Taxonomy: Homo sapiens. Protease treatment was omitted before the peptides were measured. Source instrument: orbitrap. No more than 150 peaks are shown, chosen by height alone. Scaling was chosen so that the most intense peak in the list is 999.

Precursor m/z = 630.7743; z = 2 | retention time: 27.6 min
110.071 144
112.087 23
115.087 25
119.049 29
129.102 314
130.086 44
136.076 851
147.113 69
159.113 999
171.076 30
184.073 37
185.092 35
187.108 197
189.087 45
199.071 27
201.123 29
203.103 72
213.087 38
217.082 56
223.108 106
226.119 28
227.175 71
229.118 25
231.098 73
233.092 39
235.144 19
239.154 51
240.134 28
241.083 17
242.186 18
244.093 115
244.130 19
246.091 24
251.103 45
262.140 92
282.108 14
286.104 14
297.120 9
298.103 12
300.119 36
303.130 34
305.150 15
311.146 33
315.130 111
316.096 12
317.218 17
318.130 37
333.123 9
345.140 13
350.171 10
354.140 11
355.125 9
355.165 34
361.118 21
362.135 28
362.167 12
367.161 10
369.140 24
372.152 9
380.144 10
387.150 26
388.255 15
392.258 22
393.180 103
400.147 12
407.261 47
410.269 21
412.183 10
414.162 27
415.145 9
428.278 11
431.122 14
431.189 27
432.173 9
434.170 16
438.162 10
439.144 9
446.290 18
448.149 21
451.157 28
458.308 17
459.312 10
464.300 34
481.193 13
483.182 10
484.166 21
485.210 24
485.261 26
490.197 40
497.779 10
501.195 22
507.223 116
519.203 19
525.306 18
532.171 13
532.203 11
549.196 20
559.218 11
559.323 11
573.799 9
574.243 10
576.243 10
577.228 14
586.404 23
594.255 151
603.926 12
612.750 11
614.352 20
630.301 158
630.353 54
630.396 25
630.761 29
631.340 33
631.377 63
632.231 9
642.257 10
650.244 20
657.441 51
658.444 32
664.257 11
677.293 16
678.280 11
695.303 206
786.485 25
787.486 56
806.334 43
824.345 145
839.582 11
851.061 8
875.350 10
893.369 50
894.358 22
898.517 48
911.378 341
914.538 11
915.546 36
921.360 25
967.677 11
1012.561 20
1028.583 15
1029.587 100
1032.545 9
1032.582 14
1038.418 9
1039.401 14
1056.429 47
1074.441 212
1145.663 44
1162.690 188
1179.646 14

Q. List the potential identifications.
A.
- SVYSETSNMDK	99%

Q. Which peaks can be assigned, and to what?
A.
* 129.10 = y1-H2O
* 130.09 = y1-NH3
* 136.08 = immonium Y
* 147.11 = y1
* 159.11 = a2
* 171.08 = internal TS-H2O
* 187.11 = b2
* 189.09 = internal TS
* 199.07 = internal SE-H2O
* 203.10 = internal ET-CO
* 213.09 = internal ET-H2O
* 217.08 = internal SE
* 223.11 = internal YS-CO
* 231.10 = internal ET
* 233.09 = internal YS-H2O
* 244.13 = y2-H2O
* 246.09 = internal NM
* 251.10 = internal YS
* 262.14 = y2
* 300.12 = internal SET-H2O
* 303.13 = internal TSN
* 318.13 = internal SET
* 333.12 = internal SNM
* 350.17 = b3
* 361.12 = internal NMD
* 362.14 = internal YSE-H2O
* 380.14 = internal YSE
* 393.18 = y3
* 432.17 = internal ETSN
* 434.17 = internal TSNM
* 448.15 = internal SNMD
* 481.19 = internal YSET
* 490.20 = y4-NH3
* 507.22 = y4
* 576.24 = y5-H2O
* 577.23 = y5-NH3
* 594.26 = y5
* 677.29 = y6-H2O
* 678.28 = y6-NH3
* 695.30 = y6
* 806.33 = y7-H2O
* 824.35 = y7
* 893.37 = y8-H2O
* 894.36 = y8-NH3
* 911.38 = y8
* 1056.43 = y9-H2O
* 1074.44 = y9

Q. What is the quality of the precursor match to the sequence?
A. The theoretical m/z is 630.7743, which gives an error of +0.1 ppm.

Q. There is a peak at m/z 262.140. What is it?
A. The m/z 262.140 peak is y2, meaning the last 2 residues (DK), charge 1+.